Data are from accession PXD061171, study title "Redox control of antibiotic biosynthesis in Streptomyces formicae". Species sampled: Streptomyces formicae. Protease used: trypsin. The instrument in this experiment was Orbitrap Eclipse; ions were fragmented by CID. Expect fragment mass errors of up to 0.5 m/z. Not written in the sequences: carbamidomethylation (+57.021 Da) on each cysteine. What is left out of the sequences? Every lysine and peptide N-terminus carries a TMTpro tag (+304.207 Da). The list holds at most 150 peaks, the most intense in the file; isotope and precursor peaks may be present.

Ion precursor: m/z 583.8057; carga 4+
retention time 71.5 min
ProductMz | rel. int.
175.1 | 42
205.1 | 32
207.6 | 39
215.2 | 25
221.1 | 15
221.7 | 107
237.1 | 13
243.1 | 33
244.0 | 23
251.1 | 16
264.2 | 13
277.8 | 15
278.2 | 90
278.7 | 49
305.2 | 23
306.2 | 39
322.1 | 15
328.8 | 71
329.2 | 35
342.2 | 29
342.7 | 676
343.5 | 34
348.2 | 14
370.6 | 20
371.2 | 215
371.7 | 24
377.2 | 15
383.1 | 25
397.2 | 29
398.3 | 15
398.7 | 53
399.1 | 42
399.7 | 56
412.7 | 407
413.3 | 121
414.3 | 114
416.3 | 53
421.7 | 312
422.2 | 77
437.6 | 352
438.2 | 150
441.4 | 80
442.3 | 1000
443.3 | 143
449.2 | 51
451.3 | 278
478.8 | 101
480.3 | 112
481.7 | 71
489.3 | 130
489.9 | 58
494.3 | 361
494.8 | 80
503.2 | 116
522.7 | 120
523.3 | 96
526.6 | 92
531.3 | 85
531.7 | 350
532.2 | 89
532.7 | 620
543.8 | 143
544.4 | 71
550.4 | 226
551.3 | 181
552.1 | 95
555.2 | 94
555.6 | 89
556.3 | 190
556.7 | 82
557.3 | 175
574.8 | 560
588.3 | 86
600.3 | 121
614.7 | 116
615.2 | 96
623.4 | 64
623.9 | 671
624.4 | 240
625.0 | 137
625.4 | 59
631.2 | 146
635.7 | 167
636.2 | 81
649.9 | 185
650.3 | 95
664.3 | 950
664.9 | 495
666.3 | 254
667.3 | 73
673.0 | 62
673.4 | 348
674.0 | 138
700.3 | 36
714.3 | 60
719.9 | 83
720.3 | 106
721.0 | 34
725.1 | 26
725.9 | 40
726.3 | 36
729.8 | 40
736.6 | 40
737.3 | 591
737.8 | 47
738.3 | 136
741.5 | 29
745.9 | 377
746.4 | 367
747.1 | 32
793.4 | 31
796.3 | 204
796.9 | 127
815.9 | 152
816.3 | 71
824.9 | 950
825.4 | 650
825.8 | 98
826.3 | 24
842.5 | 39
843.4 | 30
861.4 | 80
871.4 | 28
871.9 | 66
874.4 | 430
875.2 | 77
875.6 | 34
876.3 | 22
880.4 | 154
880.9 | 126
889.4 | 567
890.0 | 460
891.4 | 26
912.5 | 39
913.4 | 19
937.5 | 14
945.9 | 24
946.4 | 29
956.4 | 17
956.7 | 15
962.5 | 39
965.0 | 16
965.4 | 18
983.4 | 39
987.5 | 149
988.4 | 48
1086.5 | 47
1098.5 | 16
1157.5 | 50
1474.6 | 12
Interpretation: HIEGTYGIAVLHADFNDR
Confidence: 99%
Close rivals: none found
Mods: only the fixed ones
Calculated monoisotopic mass: 2331.1932 Da
Backbone bonds with an ion: 14 of 17
Neutral mass: 2331.194 Da
Residues the ladder does not order: D14-D17
Matched peaks:
- 175.1: y1 +R
- 666.3: y5
- 737.3: y6 +A
- 874.4: y7 +H
- 987.5: y8 +L
- 1086.5: y9 +V
- 543.8: y9 2+
- 1157.5: y10 +A
- 635.7: y11 2+ +I
- 664.3: y12 2+ +G
- 745.9: y13 2+ +Y
- 796.3: y14 2+ +T
- 824.9: y15 2+ +G
- 889.4: y16 2+ +E
- 945.9: y17 2+ +I
- 631.2: y17 3+
- 442.3: b1 +H
- 221.7: b1 2+
- 555.2: b2 +I
- 278.2: b2 2+
- 342.7: b3 2+ +E
- 741.5: b4 +G
- 371.2: b4 2+
- 842.5: b5 +T
- 421.7: b5 2+
- 503.2: b6 2+ +Y
- 588.3: b8 2+ +GI
- 623.9: b9 2+ +A
- 673.4: b10 2+ +V
- 532.7: b12 3+ +LH
- 531.7: b7 2+ or y14 3+
- 550.4: y15 3+ or b13-H2O 3+
- 720.3: y6-NH3 or b17 3+
- 443.3: b1 isotope
- 667.3: y5 isotope
- 875.2: y7 isotope
- 988.4: y8 isotope